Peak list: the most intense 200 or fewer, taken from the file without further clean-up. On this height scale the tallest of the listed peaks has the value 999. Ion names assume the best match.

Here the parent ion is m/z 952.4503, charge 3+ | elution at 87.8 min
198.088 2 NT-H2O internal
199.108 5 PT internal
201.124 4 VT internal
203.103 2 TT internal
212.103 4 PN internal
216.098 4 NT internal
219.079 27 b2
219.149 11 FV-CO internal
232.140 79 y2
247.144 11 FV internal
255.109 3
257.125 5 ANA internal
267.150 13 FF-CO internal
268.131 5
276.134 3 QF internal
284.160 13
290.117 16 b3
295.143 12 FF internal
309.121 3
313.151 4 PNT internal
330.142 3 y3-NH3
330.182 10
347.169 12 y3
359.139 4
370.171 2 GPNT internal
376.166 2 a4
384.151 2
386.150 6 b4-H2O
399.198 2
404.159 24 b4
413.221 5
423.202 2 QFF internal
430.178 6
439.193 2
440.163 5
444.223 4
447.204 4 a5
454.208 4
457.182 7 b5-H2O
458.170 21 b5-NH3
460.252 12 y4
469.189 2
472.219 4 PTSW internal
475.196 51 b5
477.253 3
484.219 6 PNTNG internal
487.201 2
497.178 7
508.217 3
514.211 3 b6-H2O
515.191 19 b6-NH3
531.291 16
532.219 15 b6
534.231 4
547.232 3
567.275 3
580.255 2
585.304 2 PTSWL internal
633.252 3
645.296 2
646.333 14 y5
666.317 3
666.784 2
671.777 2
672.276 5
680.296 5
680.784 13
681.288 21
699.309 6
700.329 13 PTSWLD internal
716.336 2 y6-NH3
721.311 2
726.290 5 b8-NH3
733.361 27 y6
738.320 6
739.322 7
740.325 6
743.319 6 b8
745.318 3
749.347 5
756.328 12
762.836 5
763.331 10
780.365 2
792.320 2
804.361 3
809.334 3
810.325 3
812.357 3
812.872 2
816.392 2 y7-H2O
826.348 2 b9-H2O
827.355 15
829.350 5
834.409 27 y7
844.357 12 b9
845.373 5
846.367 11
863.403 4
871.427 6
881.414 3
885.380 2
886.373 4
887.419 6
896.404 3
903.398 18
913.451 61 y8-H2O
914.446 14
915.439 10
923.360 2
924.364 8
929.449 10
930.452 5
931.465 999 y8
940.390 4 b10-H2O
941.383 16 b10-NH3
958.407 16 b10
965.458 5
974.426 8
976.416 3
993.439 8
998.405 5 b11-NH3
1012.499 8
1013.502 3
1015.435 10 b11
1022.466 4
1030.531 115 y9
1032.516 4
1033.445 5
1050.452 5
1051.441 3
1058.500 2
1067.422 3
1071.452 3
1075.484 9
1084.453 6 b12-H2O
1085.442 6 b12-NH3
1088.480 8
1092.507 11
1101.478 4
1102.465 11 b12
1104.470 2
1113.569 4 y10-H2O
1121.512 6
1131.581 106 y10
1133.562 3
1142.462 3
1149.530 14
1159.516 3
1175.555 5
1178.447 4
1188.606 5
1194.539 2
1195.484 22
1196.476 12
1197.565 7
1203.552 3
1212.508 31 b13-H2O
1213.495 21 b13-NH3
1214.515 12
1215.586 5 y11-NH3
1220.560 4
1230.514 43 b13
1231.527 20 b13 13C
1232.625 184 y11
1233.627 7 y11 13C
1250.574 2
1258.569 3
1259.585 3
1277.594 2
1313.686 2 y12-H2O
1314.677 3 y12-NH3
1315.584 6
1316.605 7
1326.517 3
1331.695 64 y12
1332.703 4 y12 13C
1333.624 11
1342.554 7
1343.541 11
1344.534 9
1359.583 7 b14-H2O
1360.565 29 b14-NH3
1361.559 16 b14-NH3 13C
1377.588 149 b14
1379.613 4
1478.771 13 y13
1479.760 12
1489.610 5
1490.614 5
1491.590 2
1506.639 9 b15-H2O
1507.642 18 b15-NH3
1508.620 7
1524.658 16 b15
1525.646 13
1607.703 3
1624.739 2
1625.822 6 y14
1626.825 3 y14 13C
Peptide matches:
- SMANAGPNTNGSQFFVTTVPTSWLDGR [99%]
Modified residues: none
Theoretical neutral mass: 2854.3344 Da
Explained intensity: 78%
Bonds covered: 23 of 26
Protein: Peptidyl-prolyl cis-trans isomerase (SMACR_01404, A0A8S8ZUD7)
Location: 154-180
Precursor neutral mass: 2854.329 Da
Specificity: one end was not made by the enzyme
Order taken from the database: S1-M2, P7-N8, G26-R27

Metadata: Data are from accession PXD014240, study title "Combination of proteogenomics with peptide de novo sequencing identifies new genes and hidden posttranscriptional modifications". Organism of origin: Sordaria macrospora. Conditions of this sample: strain: R19027 (wild type); genotype: wild type; genome: PRJNA391581; material: mycelium; time: 7 days; medium: BMM liquid medium; method: trypsin digestion, pH 8. Digestion: trypsin.